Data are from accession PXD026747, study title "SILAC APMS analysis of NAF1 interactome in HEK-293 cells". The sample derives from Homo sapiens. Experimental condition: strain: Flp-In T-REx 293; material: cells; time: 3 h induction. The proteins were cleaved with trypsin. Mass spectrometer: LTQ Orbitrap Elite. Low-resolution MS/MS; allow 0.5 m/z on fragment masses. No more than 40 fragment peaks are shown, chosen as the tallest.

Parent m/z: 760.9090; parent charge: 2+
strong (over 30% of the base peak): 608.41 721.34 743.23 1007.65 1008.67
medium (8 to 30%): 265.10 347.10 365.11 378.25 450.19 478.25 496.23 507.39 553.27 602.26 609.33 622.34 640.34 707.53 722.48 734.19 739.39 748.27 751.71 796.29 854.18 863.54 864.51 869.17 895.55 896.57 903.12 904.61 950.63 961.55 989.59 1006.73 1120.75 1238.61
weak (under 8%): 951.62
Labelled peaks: 265.10 (y2 +NK[Label:2H(4)]), 378.25 (y3 +I), 507.39 (y4 +E), 608.41 (y5 +T), 707.53 (y6 +V), 863.54 (y8 +VG), 950.63 (y9 +S), 1007.65 (y10 +G), 1120.75 (y11 +L), 989.59 (y10-H2O), 496.23 (b5-H2O), 553.27 (b6-H2O), 640.34 (b7-H2O), 739.39 (b8-H2O), 895.55 (b10-H2O), 1238.61 (b13-H2O), 609.33 (y5 13C), 864.51 (y8 13C), 896.57 (b10-H2O 13C), 951.62 (y9 13C), 1008.67 (y10 13C)
Putative peptide: EPSSLGSVGVTEINK[Label:2H(4)] (0.99)
Precursor error: +0.2 ppm
Share of listed intensity explained: 56%
Cleavages seen: 9 of 14
Protein match: Uncharacterized protein C1orf226 (C1orf226, A1L170)
Position in protein: 70-84
Order taken from the database: E1-S4, V8-G9, N14-K15